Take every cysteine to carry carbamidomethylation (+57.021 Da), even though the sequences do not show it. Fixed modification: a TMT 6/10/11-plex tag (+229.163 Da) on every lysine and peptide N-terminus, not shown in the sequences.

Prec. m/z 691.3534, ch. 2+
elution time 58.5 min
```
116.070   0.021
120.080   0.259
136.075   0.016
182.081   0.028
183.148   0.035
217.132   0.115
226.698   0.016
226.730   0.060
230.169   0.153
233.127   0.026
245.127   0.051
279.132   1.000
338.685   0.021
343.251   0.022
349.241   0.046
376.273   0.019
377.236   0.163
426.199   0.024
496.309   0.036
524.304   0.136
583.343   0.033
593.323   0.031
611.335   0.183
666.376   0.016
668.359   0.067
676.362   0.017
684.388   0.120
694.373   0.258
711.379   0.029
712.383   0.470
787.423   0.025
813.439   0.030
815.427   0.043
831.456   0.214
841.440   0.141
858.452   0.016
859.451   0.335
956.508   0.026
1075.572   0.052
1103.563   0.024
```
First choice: FFSTFPFPY
Confidence: 99%
Mods: only the fixed ones | Elemental formula: C70[13C]4H93N10[15N]O15 | Error: -2.5 ppm | Cleavages seen: 8 of 8 | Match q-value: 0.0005 | Measured neutral mass: 1380.692 Da | Termini: one end was not made by the enzyme
Explained peaks: 182.08 (y1); 279.13 (y2); 426.20 (y3); 377.24 (b1); 524.30 (b2); 611.34 (b3); 712.38 (b4); 859.45 (b5); 956.51 (b6); 1103.56 (b7); 593.32 (b3-H2O); 694.37 (b4-H2O); 841.44 (b5-H2O); 349.24 (a1); 496.31 (a2); 583.34 (a3); 684.39 (a4); 831.46 (a5); 1075.57 (a7); 217.13 (FP-CO internal); 245.13 (FP internal); 120.08 (immonium F); 136.08 (immonium Y); 230.17 (whole tag)

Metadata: Sample: Arabidopsis thaliana. The peptides result from digestion with trypsin. Recorded with HCD fragmentation (instrument: Q Exactive).